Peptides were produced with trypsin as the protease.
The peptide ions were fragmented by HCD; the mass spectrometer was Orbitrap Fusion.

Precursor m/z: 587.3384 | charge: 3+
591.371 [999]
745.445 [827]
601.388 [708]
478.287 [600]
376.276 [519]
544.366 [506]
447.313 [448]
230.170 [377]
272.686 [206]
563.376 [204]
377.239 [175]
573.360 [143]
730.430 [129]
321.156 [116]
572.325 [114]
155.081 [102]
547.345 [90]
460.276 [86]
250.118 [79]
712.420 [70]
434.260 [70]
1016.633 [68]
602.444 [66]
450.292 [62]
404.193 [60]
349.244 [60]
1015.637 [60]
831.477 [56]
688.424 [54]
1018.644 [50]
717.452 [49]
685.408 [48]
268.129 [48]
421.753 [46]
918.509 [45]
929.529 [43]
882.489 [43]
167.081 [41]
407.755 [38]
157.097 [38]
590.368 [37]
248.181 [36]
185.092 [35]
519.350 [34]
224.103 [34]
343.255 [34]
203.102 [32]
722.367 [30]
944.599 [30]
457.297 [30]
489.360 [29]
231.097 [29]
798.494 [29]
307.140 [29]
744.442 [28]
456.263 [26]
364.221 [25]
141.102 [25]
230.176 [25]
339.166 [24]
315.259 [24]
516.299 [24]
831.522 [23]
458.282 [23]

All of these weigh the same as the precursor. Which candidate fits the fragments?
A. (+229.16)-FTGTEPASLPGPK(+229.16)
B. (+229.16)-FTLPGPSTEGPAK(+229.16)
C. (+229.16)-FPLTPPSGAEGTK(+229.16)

B, that is, (+229.16)-FTLPGPSTEGPAK(+229.16).

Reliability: 99%
Peak annotations: 591.371 = b3; 745.445 = b5; 601.388 = y4; 478.287 = b2; 376.276 = y1; 544.366 = y3; 447.313 = y2; 230.170 = tag ion; 272.686 = y3^2+; 563.376 = a3; 377.239 = b1; 573.360 = b3-H2O; 730.430 = y5; 155.081 = int PG; 460.276 = b2-H2O; 712.420 = y5-H2O; 450.292 = a2; 349.244 = a1; 831.477 = y6; 688.424 = b4; 717.452 = a5; 918.509 = y7; 929.529 = b7; 167.081 = int PS-H2O; 157.097 = int PS-CO; 185.092 = int PS; 203.102 = int TE-CO; 231.097 = int TE; 339.166 = int PGPS